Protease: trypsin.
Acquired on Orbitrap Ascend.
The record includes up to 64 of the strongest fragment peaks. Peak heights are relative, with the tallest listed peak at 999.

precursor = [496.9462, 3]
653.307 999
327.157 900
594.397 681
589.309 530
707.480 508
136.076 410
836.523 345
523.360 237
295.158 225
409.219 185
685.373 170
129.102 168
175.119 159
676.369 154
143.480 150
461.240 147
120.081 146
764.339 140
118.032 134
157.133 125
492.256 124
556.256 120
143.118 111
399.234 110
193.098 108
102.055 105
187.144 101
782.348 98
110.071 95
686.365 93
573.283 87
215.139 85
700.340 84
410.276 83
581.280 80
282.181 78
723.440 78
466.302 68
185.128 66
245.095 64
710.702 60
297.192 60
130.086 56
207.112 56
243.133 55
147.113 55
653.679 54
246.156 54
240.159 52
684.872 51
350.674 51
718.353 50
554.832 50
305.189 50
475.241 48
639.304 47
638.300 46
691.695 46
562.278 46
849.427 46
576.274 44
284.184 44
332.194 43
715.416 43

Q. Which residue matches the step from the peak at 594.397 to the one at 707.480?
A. The match is leucine or isoleucine (L/I): gap 113.083, residue mass 113.084.

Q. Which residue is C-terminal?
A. R = arginine.

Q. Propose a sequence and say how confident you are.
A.
- KPALIALEPM[+15.9949]YAR, probability 99%

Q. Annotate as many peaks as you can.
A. immonium E 102.055 | immonium Y 136.076 | internal AL-CO 157.133 | y1 175.119 | internal AL 185.128 | internal LE-CO 215.139 | internal LE 243.133 | internal PM[+15.9949] 245.095 | y2 246.156 | internal PAL 282.181 | y5-CH4SO^2+ 295.158 | b3 297.192 | y5^2+ 327.157 | y3 409.219 | b4 410.276 | internal PALIA 466.302 | y4-CH4SO 492.256 | b5 523.360 | y4 556.256 | y5-CH4SO 589.309 | b6 594.397 | y5 653.307 | b7 707.480 | y6-CH4SO 718.353 | y6-H2O 764.339 | y6 782.348 | b8 836.523

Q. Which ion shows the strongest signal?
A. At m/z 653.307: y5, corresponding to the last 5 residues (PMYAR), charge 1+.

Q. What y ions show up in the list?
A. y1, y2, y3, y4, y5 and y6.